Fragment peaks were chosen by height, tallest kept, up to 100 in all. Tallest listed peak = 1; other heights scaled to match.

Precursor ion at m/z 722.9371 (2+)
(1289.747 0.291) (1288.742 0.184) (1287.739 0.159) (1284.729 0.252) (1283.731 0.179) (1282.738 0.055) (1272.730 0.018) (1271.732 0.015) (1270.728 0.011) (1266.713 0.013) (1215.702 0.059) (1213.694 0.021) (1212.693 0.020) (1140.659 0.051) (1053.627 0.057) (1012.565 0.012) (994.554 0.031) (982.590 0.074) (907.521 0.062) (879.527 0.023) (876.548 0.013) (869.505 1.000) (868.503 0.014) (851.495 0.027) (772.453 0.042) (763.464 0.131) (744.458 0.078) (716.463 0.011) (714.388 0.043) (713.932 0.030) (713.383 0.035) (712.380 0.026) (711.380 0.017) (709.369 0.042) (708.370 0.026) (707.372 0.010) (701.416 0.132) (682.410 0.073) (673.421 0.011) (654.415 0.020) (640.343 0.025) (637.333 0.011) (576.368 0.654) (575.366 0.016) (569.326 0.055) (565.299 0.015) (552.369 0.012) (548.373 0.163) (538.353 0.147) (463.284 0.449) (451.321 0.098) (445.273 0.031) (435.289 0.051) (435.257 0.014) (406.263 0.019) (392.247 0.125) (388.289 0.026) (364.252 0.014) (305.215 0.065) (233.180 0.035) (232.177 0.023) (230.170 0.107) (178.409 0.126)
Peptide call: [+304.2071]-SAIPYGTK[+304.2071]
Estimated confidence: 98%
PTMs: a TMTpro tag on the N-terminus and a TMTpro tag on K8 | Molecular formula: C54[13C]14H111N11[15N]4O18 | Error: +1.0 ppm | Explained intensity: 52% | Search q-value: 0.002 | Source protein: Kynurenine 3-monooxygenase (KMO, O15229) | Residues: 95-102 | Taxon: Homo sapiens | Order taken from the database: Y5-G6
Interpreted peaks:
m/z 451.321: y1 +K[+304.2071]
m/z 552.369: y2 +T
m/z 772.453: y4 +YG
m/z 869.505: y5 +P
m/z 435.257: y5^2
m/z 982.590: y6 +I
m/z 1053.627: y7 +A
m/z 392.247: b1 +[+304.2071]-S
m/z 463.284: b2 +A
m/z 576.368: b3 +I
m/z 673.421: b4 +P
m/z 994.554: b7 +YGT
m/z 851.495: y5-H2O
m/z 445.273: b2-H2O
m/z 364.252: a1
m/z 435.289: a2
m/z 548.373: a3
m/z 713.932: prec-H2O^2
m/z 305.215: intact tag

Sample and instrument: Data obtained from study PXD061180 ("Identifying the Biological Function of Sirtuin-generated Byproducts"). Biological source: Homo sapiens. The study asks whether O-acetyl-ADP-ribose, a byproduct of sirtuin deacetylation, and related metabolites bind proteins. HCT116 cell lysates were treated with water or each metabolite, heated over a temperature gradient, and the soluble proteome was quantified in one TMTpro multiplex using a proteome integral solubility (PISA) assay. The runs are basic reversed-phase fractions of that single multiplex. Conditions of this sample: strain: HCT116; material: cell lysate; extract: soluble fraction after 48-58 °C heat gradient; multiplexed treatments: water control, O-acetyl-ADP-ribose, ADP-ribose, nicotinamide, NAD, AMP (1 mM each). enzyme=trypsin. Recorded with HCD fragmentation (instrument: Orbitrap Fusion Lumos).